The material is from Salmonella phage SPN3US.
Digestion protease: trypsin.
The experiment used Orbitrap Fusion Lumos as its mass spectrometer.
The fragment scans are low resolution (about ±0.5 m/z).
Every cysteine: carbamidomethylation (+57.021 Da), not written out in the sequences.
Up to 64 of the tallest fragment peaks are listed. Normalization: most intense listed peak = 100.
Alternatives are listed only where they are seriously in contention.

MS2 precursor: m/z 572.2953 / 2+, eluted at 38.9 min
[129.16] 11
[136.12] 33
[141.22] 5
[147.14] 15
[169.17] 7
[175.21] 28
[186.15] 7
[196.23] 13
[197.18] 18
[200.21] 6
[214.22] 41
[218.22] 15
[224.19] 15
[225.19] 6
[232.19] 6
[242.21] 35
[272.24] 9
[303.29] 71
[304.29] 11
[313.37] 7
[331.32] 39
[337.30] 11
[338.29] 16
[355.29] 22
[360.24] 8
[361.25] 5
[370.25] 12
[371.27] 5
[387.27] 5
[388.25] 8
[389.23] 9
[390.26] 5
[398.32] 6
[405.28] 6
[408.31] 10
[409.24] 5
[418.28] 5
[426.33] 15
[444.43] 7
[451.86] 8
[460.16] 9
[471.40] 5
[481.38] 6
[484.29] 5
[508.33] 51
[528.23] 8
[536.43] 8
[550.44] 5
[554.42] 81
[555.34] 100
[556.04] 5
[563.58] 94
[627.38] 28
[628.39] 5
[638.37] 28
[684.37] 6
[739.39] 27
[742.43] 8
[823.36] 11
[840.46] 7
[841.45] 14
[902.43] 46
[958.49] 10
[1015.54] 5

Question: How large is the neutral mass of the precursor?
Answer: 1142.576 Da, from (m/z − 1.00728) × 2.

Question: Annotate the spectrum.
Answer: parent-H2O++ at 563.58, y2 at 303.29, y8++ at 508.33, y7 at 902.43, a2 at 214.22, b2 at 242.21, imm Y at 136.12, y1 at 175.21, y5 at 638.37, y6 at 739.39, b2-H2O at 224.19, b7 at 841.45, y6++ at 370.25, b7-H2O at 823.36, y7++ at 451.86, b3-NH3 at 388.25, b3 at 405.28, b3-H2O at 387.27, y3 at 418.28, y8 at 1015.54

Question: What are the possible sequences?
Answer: QLYTGYDKR
Certainty: 99%